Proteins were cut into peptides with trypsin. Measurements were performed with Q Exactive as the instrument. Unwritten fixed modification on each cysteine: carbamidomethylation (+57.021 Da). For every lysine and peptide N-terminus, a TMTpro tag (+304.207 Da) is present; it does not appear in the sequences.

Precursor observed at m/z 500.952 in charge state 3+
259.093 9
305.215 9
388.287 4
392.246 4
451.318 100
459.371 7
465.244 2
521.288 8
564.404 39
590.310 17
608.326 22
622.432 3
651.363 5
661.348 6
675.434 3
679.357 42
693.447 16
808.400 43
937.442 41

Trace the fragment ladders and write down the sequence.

Since the precursor at m/z 500.952 has charge 3+, its neutral mass is 1499.834 Da.

y-ion ladder, read starting at the C-terminus, from H2O plus a proton (19.018):
y1 451.318: +432.300 = K(+304.21)
y2 564.404: +113.086 = L/I
y3 693.447: +129.043 = E
Mass difference, last y ion to MH+: 807.39 = unidentified residues

Reading from the N-terminal end, the b series starts at a proton (1.007):
b1 392.246: +391.239 = S with the terminal +304.21
b2 521.288: +129.042 = E
b3 608.326: +87.038 = S
b4 679.357: +71.031 = A
b5 808.400: +129.043 = E
b6 937.442: +129.042 = E
Step from the last b ion to MH+ less water: 545.39 = a gap (could be K(+304.21) + L/I, in either order)

SESAEELK, calculated mass 1499.833 Da, is the peptide that was matched. Note that the steps do not separate L from I.

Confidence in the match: 0.99
Labelled peaks: 451.318 = y1; 808.400 = b5; 679.357 = b4; 937.442 = b6; 564.404 = y2; 608.326 = b3; 590.310 = b3-18; 693.447 = y3; 259.093 = int(EE); 305.215 = whole tag; 521.288 = b2; 661.348 = b4-18; 651.363 = a4; 392.246 = b1; 675.434 = y3-18